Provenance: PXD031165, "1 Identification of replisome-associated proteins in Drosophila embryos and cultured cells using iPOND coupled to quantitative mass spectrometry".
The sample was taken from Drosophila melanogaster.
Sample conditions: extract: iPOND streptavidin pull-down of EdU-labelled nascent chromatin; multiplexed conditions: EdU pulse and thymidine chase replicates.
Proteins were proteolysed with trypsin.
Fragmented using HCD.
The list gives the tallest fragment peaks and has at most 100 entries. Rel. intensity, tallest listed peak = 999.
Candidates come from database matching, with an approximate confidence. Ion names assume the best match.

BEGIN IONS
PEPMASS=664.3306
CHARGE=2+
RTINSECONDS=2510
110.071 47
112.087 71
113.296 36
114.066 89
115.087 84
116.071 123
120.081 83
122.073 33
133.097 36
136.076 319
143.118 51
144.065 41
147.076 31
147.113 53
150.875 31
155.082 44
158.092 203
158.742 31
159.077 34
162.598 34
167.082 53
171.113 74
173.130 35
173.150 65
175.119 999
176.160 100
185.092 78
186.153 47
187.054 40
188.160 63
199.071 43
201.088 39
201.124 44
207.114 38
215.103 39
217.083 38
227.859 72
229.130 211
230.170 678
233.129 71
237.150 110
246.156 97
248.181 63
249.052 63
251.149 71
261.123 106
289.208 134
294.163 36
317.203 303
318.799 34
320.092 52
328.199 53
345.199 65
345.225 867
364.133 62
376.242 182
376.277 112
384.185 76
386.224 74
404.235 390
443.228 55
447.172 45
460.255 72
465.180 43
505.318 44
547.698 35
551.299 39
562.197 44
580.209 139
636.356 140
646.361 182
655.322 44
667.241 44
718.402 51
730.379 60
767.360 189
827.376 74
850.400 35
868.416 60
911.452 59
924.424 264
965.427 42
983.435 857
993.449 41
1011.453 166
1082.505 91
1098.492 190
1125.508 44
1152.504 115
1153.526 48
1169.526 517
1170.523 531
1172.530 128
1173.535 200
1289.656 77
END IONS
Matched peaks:
175.119 → y1 +R
246.156 → y2 +A
345.225 → y3 +V
460.255 → y4 +D
827.376 → y7 +YCT
924.424 → y8 +P
1011.453 → y9 +S
317.203 → b1 +[TMT6plex]-S
404.235 → b2 +S
767.360 → b5 +PYC
868.416 → b6 +T
983.435 → b7 +D
1082.505 → b8 +V
158.092 → y1-NH3
229.130 → y2-NH3
328.199 → y3-NH3
443.228 → y4-NH3
993.449 → y9-H2O
386.224 → b2-H2O
850.400 → b6-H2O
965.427 → b7-H2O
289.208 → a1
376.242 → a2
655.322 → precursor-H2O^2
143.118 → internal-VA-CO
167.082 → internal-SP-H2O
171.113 → internal-VA
185.092 → internal-SP
199.071 → internal-TD-H2O
215.103 → internal-DV
217.083 → internal-TD
233.129 → internal-PY-CO
261.123 → internal-PY
320.092 → internal-CTD
364.133 → internal-PYC
465.180 → internal-PYCT
580.209 → internal-PYCTD
112.087 → R-NH3 immonium
136.076 → Y immonium
230.170 → intact tag
Best candidate: [TMT6plex]-SSPYCTDVAR, probability 99%
Modifications: a TMT 6/10/11-plex tag on the N-terminus
Elemental formula: C53[13C]4H91N14[15N]O19S
Share of listed intensity explained: 62%
Cleavages seen: 8 of 9
Neutral mass: 1326.647 Da